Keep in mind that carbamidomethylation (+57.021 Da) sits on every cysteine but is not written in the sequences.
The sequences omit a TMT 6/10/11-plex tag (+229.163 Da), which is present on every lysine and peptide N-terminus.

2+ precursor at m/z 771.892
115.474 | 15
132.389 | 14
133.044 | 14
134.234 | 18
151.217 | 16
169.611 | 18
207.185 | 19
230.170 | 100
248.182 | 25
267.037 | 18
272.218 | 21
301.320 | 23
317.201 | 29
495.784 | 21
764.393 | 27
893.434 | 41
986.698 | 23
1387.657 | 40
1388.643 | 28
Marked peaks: 230.170 = tag ion, 893.434 = b5+, 317.201 = b1+, 764.393 = y4+, 133.044 = Imm-C(cam)
Candidates, best first: {"SFWENNCK": "90%"}
Species: Felis catus | Order not fixed by the main ion series: F2-E4, N6-K8

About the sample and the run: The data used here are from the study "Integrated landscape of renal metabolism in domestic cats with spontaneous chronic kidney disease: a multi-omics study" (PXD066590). Sample organism: Felis catus. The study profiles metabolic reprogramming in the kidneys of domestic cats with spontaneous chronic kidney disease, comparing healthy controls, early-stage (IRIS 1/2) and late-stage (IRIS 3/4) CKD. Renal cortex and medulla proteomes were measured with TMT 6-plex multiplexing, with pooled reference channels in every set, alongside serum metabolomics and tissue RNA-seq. Sample details: material: kidney medulla. Enzyme: trypsin. Spectra were acquired on Orbitrap Fusion Lumos.